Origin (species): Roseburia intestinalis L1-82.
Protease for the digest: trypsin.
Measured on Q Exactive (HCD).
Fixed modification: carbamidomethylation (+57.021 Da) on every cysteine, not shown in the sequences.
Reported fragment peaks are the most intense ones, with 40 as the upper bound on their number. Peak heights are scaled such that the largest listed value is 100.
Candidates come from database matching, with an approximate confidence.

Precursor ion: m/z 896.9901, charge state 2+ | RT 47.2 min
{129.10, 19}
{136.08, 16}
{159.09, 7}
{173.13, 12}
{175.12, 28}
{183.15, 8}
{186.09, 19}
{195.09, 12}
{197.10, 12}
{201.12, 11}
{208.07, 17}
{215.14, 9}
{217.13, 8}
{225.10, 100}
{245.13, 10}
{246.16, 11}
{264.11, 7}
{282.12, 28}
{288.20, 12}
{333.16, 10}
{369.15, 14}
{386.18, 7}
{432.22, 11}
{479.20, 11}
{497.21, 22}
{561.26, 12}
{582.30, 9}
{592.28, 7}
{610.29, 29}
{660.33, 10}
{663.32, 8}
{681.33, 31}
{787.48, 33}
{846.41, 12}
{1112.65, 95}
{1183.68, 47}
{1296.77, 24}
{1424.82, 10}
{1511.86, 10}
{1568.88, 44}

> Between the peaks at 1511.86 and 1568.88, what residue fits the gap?
A gap of 57.02 fits glycine (G), residue mass 57.02.

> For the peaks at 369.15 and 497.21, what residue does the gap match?
Observed difference: 128.06. Matching residue: glutamine (Q). Residue mass: 128.06.

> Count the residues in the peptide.
It has 16 residues.

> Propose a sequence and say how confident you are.
SHGSQLAPLDSWLILR (high)

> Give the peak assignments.
175.12  y1+
288.20  y2+
787.48  y6+
1112.65  y9+
1183.68  y10+
1296.77  y11+
1424.82  y12+
1511.86  y13+
1568.88  y14+
225.10  b2+
282.12  b3+
369.15  b4+
497.21  b5+
610.29  b6+
681.33  b7+
264.11  b3-H2O+
479.20  b5-H2O+
592.28  b6-H2O+
663.32  b7-H2O+
197.10  a2+
582.30  a6+
195.09  internal HG
159.09  imm. W

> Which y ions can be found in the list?
y1, y2, y6, y9, y10, y11, y12, y13 and y14.

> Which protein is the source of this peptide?
Cys/Met metabolism PLP-dependent enzyme (mccB, C7GD73), residues 241 to 256.

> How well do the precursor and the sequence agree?
The m/z should be 896.9889 in theory, so the error is +1.4 ppm.